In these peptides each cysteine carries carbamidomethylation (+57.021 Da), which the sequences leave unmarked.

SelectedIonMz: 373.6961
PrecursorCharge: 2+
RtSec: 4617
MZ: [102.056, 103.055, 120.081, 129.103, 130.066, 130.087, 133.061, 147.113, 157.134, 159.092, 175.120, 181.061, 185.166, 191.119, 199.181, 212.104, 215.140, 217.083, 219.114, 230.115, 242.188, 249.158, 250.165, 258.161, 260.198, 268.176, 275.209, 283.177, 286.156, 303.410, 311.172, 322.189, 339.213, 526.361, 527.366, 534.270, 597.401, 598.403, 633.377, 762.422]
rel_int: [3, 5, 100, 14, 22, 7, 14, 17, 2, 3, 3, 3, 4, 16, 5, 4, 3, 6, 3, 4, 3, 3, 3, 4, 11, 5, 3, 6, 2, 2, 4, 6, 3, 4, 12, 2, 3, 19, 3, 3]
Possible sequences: {"AGTVWVN": 0.25, "another sequence or form": 0.75}
Fragment annotation: 133.061 y1, 159.092 Imm-W, 212.104 b3-H2O, 230.115 b3, 311.172 b4-H2O

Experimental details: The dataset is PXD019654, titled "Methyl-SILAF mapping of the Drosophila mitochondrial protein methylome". The sample is from Drosophila melanogaster. The digesting enzyme was trypsin. Peptides were fragmented with HCD.